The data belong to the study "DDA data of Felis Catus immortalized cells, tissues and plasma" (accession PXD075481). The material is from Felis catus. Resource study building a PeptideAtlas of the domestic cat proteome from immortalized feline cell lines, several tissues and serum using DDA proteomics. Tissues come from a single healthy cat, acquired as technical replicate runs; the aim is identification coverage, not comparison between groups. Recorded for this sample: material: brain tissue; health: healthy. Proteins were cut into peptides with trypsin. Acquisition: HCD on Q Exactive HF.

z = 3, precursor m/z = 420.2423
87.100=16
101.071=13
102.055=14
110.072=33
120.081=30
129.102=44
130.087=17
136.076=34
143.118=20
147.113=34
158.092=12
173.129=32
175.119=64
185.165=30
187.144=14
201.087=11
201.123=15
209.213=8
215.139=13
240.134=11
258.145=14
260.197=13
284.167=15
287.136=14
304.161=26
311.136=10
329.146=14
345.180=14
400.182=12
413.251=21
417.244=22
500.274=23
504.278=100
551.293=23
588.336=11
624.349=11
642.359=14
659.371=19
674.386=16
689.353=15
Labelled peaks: 175.119 [y1], 304.161 [y2], 417.244 [y3], 504.278 [y4], 674.386 [y6], 413.251 [b4], 642.359 [b7], 158.092 [y1-NH3], 287.136 [y2-NH3], 284.167 [b6-H2O++], 624.349 [b7-H2O], 240.134 [internal-GIS-H2O], 258.145 [internal-GIS], 102.055 [immonium E]
Top candidate: KANVATGISIER
Confidence: 0.99
Other possibilities: none close
Chemical formula: C53H95N17O18; Monoisotopic mass: 1257.7041 Da; Precursor mass error: +0.8 ppm; Explained intensity: 41%; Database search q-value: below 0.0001; Taxon: Felis catus; Precursor neutral mass: 1257.705 Da; Order taken from the database: K1-V4, A5-T6